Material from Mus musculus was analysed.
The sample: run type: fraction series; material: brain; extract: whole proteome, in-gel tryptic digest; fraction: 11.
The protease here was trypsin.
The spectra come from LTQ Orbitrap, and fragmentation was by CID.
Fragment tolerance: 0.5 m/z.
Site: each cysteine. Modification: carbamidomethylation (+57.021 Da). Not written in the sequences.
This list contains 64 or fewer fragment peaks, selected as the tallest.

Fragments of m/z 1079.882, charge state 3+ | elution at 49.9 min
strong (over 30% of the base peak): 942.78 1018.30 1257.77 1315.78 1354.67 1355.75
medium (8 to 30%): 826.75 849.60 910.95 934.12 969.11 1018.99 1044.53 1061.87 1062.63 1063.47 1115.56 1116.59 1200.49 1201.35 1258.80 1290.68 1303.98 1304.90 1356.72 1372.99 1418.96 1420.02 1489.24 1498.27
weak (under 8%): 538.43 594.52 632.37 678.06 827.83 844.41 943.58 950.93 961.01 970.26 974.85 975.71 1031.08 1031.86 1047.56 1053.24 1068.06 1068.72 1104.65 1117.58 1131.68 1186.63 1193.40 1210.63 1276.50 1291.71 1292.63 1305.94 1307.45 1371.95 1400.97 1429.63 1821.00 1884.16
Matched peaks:
1018.30 → y10 or y30³⁺
1354.67 → y14
1355.75 → y14+i
1257.77 → y13
942.78 → b18²⁺
1115.56 → y11
1258.80 → y13+i
910.95 → y19²⁺
1200.49 → y24²⁺
1290.68 → b12
1116.59 → y11+i
1062.63 → b10
1418.96 → b13
1044.53 → b10-H2O
826.75 → y17²⁺
1061.87 → b21²⁺
1303.98 → b26²⁺
1420.02 → b13+i
974.85 → y20²⁺
1371.95 → y27²⁺
1884.16 → b18
844.41 → y8
1186.63 → y12
1053.24 → b21-H2O²⁺
632.37 → y6
1031.08 → y21²⁺
1291.71 → b12+i
678.06 → y14²⁺
Suggested sequence: ADPVLLNN[+0.9840]HSN[+0.9840]LKPAPTVPAAPSSPDATSEPK, tentative, 40%; or ADPVLLN[+0.9840]NHSN[+0.9840]LKPAPTVPAAPSSPDATSEPK, speculative, 35%; or ADPVLLN[+0.9840]N[+0.9840]HSNLKPAPTVPAAPSSPDATSEPK, speculative, 15%; or another sequence or form, speculative, 10%
Positional isomers that this scan does not fully resolve.
Neutral mass: 3236.624 Da